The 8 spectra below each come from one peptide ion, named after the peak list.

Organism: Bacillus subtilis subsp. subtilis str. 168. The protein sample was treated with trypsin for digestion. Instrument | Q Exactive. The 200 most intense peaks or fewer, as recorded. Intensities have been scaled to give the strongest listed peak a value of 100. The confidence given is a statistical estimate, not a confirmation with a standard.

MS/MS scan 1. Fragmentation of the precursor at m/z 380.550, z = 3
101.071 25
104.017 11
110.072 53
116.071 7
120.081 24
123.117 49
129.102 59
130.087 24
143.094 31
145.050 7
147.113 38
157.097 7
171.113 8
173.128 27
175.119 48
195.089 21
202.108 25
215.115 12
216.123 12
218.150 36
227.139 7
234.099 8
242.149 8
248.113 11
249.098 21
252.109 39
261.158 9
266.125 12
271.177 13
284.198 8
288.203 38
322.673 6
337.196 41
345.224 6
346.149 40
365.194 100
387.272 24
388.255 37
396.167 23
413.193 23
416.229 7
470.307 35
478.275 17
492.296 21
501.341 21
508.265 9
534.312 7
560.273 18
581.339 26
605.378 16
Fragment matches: 175.119 y1 +R | 288.203 y2 +L | 387.272 y3 +V | 534.312 y4 +M[Oxidation] | 195.089 b2 +HG | 252.109 b3 +G | 365.194 b4 +I | 478.275 b5 +L | 271.177 y2-NH3 | 470.307 y4-CH4SO | 234.099 b3-H2O | 284.198 internal GIL | 101.071 imm. Q | 110.072 imm. H
Peptide call: HGGILQM[Oxidation]VLR
Confidence: 0.99
Modifications: oxidation on M7 | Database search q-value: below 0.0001 | Neutral mass: 1138.628 Da

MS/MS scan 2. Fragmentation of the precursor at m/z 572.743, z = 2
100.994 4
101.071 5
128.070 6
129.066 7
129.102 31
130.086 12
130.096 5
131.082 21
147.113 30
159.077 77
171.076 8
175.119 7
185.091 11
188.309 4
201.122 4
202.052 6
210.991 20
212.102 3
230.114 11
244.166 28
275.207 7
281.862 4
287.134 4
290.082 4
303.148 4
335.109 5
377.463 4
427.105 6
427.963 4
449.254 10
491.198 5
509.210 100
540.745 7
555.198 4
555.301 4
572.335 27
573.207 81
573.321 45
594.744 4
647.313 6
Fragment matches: 147.113 y1 +K | 275.207 y2 +K | 449.254 y3 +C[+71.0371] | 159.077 b2 +TG | 230.114 b3 +A | 287.134 b4 +G | 129.102 y1-H2O | 130.086 y1-NH3 | 647.313 y5-CH4SO | 212.102 b3-H2O | 131.082 a2 | 540.745 precursor-CH4SO^2+
Peptide call: TGAGM[+15.9949]M[+15.9949]DC[+71.0371]KK
Confidence: 0.90
Neutral mass: 1143.471 Da

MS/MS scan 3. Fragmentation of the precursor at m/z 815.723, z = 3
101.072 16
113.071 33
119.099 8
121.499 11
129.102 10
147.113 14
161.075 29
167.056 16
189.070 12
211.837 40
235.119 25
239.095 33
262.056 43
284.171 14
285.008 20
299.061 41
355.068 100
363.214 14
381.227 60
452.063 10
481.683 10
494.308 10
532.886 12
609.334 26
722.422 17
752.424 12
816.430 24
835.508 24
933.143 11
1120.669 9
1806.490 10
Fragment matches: 147.113 y1 +K | 284.171 y2 +H | 381.227 y3 +P | 494.308 y4 +L | 609.334 y5 +D | 722.422 y6 +L | 835.508 y7 +I | 189.070 b2 +GM | 129.102 y1-H2O | 363.214 y3-H2O | 161.075 a2 | 101.072 imm. Q
Peptide call: GMM[Oxidation]TTVHSYTNDQQILDLPHK
Confidence: 0.85
Modifications: oxidation on M3 | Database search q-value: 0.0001 | Neutral mass: 2444.147 Da

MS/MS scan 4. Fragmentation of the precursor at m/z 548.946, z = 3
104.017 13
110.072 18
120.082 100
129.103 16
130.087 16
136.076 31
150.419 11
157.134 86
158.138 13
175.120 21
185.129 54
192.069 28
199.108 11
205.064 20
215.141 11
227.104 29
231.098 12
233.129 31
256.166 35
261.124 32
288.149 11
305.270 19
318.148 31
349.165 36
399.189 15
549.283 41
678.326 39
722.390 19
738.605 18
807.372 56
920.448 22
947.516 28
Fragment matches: 175.120 y1 +R | 349.165 y2 +C[+71.0371] | 678.326 y5 +ESL | 807.372 y6 +E | 920.448 y7 +L | 185.129 b2 +AL | 256.166 b3 +A | 157.134 a2 | 199.108 internal PE-CO | 227.104 internal PE | 231.098 internal ET | 399.189 internal APET | 158.138 a2 13C
Peptide call: ALAAPETALEESLC[+71.0371]R
Confidence: 0.90
Neutral mass: 1643.816 Da

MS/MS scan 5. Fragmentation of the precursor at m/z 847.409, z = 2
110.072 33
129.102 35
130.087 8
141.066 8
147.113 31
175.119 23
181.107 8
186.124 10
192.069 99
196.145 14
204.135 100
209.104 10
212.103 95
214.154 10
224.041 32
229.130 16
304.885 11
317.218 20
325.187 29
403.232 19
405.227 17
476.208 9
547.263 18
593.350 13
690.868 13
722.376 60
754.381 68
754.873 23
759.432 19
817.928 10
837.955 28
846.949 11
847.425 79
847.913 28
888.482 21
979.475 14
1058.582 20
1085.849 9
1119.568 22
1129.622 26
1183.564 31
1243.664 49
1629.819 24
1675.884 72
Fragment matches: 147.113 y1 +K | 204.135 y2 +G | 317.218 y3 +I | 979.475 y8 | 1183.564 y10 +GF | 754.381 y13^2+ +PNL | 129.102 y1-H2O | 130.087 y1-NH3 | 186.124 y2-H2O | 1119.568 y10-CH4SO | 722.376 y13-CH4SO^2+ | 325.187 internal PNL
Peptide call: GEPNLGFKEM[Oxidation]EEIGK
Confidence: 0.90
Modifications: oxidation on M10 | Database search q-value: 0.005 | Neutral mass: 1692.803 Da

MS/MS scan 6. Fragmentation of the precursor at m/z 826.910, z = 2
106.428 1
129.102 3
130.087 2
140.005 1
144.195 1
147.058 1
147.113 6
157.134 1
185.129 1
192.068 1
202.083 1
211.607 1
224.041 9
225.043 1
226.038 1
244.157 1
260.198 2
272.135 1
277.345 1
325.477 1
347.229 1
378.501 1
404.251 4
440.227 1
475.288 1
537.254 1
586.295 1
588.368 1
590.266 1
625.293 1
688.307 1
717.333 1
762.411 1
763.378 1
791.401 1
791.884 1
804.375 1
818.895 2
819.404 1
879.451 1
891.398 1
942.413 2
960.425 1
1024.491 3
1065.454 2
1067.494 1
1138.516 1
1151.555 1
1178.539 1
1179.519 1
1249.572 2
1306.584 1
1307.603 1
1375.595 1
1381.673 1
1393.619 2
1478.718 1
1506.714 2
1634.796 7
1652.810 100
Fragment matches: 147.113 y1 +K | 260.198 y2 +I | 347.229 y3 +S | 404.251 y4 +G | 475.288 y5 +A | 588.368 y6 +L | 762.411 y7 +C[+71.0371] | 1381.673 y14 | 272.135 b2 +RD | 586.295 b6 | 717.333 b7 +M | 804.375 b8 +S | 891.398 b9 +S | 1065.454 b10 +C[+71.0371] | 1178.539 b11 +L | 1249.572 b12 +A | 625.293 b12^2+ | 1306.584 b13 +G | 1393.619 b14 +S | 1506.714 b15 +I | 129.102 y1-H2O | 130.087 y1-NH3 | 1478.718 y15-H2O | 1375.595 b14-H2O | 688.307 b14-H2O^2+ | 1652.810 precursor
Peptide call: RDGGTVMSSC[+71.0371]LAGSIK
Confidence: 0.90
Neutral mass: 1651.805 Da

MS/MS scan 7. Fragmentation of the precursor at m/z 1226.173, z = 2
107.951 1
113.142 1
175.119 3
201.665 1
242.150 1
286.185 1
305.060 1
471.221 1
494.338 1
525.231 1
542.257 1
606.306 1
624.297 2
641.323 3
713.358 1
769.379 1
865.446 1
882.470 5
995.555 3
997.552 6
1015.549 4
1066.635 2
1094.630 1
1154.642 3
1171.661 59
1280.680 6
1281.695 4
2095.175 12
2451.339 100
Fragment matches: 175.119 y1 +R | 606.306 y4 +TC[+71.0371]R | 1171.661 y9 | 2095.175 y19 | 242.150 b3 +ALG | 542.257 b6 +DAN | 641.323 b7 +V | 769.379 b9 +AG | 882.470 b10 +I | 995.555 b11 +I | 1094.630 b12 +V | 1280.680 b14 +AD | 1154.642 y9-NH3 | 525.231 b6-NH3 | 624.297 b7-NH3 | 865.446 b10-NH3 | 2451.339 precursor
Peptide call: ALGDANVAGIIVADPLIIETC[+71.0371]RR
Confidence: 0.90
Neutral mass: 2450.331 Da

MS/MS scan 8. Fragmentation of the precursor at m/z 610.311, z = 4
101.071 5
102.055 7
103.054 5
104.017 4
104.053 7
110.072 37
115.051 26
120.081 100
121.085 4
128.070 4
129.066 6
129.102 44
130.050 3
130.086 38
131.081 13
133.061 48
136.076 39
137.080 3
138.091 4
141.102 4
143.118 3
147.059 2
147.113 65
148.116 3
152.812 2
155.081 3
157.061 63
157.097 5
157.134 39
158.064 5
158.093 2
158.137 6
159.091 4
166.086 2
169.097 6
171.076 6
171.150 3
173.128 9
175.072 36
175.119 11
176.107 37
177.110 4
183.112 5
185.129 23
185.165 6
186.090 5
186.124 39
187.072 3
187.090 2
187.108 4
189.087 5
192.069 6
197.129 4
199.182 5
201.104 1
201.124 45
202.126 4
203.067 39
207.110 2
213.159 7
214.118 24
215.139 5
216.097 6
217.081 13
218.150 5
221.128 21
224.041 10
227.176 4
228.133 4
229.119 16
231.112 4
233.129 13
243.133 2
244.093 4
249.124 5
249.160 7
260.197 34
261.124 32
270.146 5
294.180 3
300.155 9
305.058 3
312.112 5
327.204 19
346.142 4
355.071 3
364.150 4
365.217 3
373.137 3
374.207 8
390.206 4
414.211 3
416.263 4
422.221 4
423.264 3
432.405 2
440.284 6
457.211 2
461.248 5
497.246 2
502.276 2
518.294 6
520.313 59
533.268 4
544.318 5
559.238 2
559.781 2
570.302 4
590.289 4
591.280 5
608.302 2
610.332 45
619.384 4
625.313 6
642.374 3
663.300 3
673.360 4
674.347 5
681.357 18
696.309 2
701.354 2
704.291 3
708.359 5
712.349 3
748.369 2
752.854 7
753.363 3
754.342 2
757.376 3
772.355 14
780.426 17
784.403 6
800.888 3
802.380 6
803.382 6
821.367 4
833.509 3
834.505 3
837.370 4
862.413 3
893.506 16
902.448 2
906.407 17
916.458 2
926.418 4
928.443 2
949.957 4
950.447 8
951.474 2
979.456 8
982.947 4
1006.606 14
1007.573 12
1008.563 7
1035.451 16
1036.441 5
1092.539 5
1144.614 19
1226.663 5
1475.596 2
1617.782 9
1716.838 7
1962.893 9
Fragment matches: 147.113 y1 +K | 260.197 y2 +I | 423.264 y3 +Y | 520.313 y4 +P | 619.384 y5 +V | 833.509 y7 +TL | 1007.573 y8 +C[+71.0371] | 1144.614 y9 +H | 784.403 y12^2+ +M[+15.9949]YI | 708.359 y17^3+ | 203.067 b2 +SD | 772.355 b7 | 129.102 y1-H2O | 130.086 y1-NH3 | 754.342 b7-H2O | 175.072 a2 | 374.207 internal PYI | 414.211 internal YIH | 102.055 imm. E | 104.053 imm. M | 110.072 imm. H | 136.076 imm. Y | 137.080 imm. Y 13C | 148.116 y1 13C
Peptide call: SDIGRENVM[+15.9949]YIHC[+71.0371]TLVPYIK
Confidence: 0.90
Neutral mass: 2437.215 Da